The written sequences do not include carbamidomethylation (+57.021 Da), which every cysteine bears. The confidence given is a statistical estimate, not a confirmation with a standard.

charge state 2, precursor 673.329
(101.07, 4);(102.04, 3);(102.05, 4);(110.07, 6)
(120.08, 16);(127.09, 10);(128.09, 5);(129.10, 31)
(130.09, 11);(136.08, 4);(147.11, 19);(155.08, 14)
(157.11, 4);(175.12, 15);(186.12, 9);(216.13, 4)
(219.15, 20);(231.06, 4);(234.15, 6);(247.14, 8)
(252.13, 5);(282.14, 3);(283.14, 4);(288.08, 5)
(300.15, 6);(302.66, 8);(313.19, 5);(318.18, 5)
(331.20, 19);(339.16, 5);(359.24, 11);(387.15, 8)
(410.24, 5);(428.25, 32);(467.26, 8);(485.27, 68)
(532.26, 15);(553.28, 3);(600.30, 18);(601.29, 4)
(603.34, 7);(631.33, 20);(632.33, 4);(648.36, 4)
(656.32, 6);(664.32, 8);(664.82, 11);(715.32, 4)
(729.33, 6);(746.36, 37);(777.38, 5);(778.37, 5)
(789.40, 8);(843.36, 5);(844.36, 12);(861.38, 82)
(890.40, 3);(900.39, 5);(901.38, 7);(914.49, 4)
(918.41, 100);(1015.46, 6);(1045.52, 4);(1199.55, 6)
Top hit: RGNGFVDDGPPSK
Chance of being right: 99%
Modifications: none
Explained intensity: 81%
Cleavages seen: 8 of 12
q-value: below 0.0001
Protein: Heterolocus tagous nuclear ribonucleoprotein k (EmuJ_000156500, A0A087VZJ6)
Order not fixed by the main ion series: R1-F5
Explained peaks:
ion	m/z
immonium F	120.08
internal GP-CO	127.09
y1-H2O	129.10
y1-NH3	130.09
y1	147.11
internal GP	155.08
y2-H2O	216.13
internal FV-CO	219.15
internal DD	231.06
y2	234.15
internal FV	247.14
internal GPP	252.13
internal PPS	282.14
internal DDG	288.08
y3-H2O	313.19
y3	331.20
internal GPPS	339.16
internal VDDG	387.15
y4-H2O	410.24
y4	428.25
y5-H2O	467.26
y5	485.27
b5	532.26
y6	600.30
a6	603.34
b6	631.33
precursor-H2O++	664.32
precursor-NH3++	664.82
y7	715.32
b7-NH3	729.33
b7	746.36
b8-NH3	844.36
b8	861.38
b9-NH3	901.38
b9	918.41
b10	1015.46
b12	1199.55

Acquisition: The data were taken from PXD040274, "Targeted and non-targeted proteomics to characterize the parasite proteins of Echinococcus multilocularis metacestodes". The biological material was derived from Echinococcus multilocularis. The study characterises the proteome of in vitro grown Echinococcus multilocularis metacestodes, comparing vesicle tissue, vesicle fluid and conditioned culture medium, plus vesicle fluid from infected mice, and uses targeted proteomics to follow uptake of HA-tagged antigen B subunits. The sample: material: metacestode vesicle tissue; method: nanoLC C18, Q Exactive, data-dependent label-free. The digestion used trypsin. Precursor fragmentation: HCD.